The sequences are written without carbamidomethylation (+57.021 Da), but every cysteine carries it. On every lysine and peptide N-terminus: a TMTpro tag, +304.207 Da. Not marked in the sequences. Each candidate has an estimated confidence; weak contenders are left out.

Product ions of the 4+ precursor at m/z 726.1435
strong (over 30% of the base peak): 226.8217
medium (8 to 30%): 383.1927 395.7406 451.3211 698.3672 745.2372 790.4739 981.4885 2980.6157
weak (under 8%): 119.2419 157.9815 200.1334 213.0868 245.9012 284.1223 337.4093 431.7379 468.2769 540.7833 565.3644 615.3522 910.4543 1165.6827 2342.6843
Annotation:
y1 +K 451.3211
y2 +N 565.3644
y5 +PGA 790.4739
y5²⁺ 395.7406
b3 +ETY 698.3672
b5 +PD 910.4543
b6 +A 981.4885
internal PDA 284.1223
internal PDAV 383.1927
Suggested sequence: ETYPDAVEFLPLGDLFPGANK
ID confidence: fairly high
PTMs: only the fixed ones
Formula: C123[13C]14H207N25[15N]4O39
Theoretical neutral mass: 2900.5457 Da
Bond coverage: 6 of 20
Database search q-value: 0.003
Observed mass: 2900.545 Da

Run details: The digestion used trypsin. MS/MS acquired on Orbitrap Fusion Lumos.